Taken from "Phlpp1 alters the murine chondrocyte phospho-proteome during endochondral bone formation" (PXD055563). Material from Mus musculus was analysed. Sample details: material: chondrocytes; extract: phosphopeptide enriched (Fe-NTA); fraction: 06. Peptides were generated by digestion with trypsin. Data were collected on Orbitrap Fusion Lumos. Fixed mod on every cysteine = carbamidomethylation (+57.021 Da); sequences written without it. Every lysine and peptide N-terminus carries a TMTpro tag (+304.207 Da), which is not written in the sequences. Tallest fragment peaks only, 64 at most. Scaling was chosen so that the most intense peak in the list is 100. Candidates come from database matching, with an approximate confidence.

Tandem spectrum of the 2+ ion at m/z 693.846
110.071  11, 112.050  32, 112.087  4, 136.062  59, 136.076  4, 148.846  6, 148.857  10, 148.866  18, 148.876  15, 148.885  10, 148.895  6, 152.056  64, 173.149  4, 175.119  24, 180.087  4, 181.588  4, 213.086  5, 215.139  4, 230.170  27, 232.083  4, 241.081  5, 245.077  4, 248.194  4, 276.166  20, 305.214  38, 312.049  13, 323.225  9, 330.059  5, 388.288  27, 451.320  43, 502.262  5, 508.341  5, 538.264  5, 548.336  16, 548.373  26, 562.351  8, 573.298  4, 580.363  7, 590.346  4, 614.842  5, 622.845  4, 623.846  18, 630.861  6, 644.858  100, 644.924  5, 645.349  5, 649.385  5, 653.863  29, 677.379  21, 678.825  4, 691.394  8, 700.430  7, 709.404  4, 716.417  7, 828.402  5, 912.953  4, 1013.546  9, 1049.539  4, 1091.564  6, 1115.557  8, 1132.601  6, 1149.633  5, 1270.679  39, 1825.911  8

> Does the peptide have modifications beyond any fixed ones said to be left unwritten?
Yes (phosphorylation on S3).

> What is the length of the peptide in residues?
A total of 8 residues.

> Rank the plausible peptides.
RWS(+79.97)APETR (confidence 0.99)

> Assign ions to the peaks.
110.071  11 [?], 112.050  32 [?], 112.087  4 [immonium R-NH3], 136.062  59 [?], 136.076  4 [?], 148.846  6 [?], 148.857  10 [?], 148.866  18 [?], 148.876  15 [?], 148.885  10 [?], 148.895  6 [?], 152.056  64 [?], 173.149  4 [?], 175.119  24 [y1], 180.087  4 [?], 181.588  4 [?], 213.086  5 [?], 215.139  4 [?], 230.170  27 [?], 232.083  4 [?], 241.081  5 [?], 245.077  4 [?], 248.194  4 [?], 276.166  20 [y2], 305.214  38 [whole tag], 312.049  13 [?], 323.225  9 [?], 330.059  5 [?], 388.288  27 [?], 451.320  43 [?], 502.262  5 [y4], 508.341  5 [?], 538.264  5 [?], 548.336  16 [?], 548.373  26 [?], 562.351  8 [?], 573.298  4 [y5], 580.363  7 [?], 590.346  4 [?], 614.842  5 [?], 622.845  4 [?], 623.846  18 [?], 630.861  6 [?], 644.858  100 [prec-H3PO4(2+)], 644.924  5 [?], 645.349  5 [?], 649.385  5 [?], 653.863  29 [?], 677.379  21 [?], 678.825  4 [?], 691.394  8 [?], 700.430  7 [?], 709.404  4 [?], 716.417  7 [b3-H3PO4], 828.402  5 [y7-H3PO4], 912.953  4 [?], 1013.546  9 [b6-H3PO4], 1049.539  4 [?], 1091.564  6 [?], 1115.557  8 [?], 1132.601  6 [?], 1149.633  5 [?], 1270.679  39 [?], 1825.911  8 [?]

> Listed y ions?
y1, y2, y4 and y5.

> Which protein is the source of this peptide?
Ataxin-1 (Atxn1, P54254), residues 749 to 756.